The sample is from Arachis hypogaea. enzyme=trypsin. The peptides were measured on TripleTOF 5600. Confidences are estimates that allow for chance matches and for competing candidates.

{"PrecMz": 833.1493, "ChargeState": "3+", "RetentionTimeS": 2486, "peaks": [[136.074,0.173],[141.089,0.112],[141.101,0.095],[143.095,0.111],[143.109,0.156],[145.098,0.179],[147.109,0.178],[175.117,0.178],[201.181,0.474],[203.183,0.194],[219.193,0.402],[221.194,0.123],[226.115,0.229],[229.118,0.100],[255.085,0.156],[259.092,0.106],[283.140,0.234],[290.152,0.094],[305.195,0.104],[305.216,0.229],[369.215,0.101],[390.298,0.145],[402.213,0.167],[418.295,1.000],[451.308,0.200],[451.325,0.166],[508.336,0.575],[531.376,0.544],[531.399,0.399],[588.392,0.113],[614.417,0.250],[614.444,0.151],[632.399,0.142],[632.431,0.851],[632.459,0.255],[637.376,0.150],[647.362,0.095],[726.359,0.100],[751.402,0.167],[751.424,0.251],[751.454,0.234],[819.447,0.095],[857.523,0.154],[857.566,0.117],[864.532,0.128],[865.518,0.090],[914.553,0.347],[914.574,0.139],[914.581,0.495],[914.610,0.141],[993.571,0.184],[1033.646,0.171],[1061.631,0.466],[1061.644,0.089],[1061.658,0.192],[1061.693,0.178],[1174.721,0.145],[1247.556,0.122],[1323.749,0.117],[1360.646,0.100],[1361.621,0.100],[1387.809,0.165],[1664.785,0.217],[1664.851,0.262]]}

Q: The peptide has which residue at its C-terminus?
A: Lysine, written K.

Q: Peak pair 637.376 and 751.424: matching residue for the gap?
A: Between the peaks lies a gap of 114.048, matching asparagine (N), for which the residue mass is 114.043.

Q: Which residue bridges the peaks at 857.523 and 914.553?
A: The gap comes to 57.030. The residue that fits is glycine (G), residue mass 57.021.

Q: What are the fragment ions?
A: 283.14 (int(PQG)), 390.30 (a1+), 418.30 (b1+), 451.33 (y1+), 508.34 (y2+), 531.38 (b2+), 614.42 (b3-H2O+), 632.43 (b3+), 637.38 (y3+), 751.42 (y4+), 857.52 (b5+), 914.55 (b6+), 993.57 (y6+), 1061.63 (b7+), 1174.72 (b8+), 1387.81 (b11-H2O+)

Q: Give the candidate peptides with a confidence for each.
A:
- (itraq8)-ILTPQGFISGSVEINEGK(itraq8) 99%

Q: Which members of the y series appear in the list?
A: y1, y2, y3, y4 and y6.

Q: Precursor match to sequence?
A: The computed m/z is 833.1422; the error is therefore +8.5 ppm.

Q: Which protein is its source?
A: allantoinase (Ahy_A10g051072, A0A445BBF5), residues 63 to 80 (other genes whose proteins hold it: 1).

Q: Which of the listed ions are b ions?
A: b1, b2, b3, b5, b6, b7 and b8.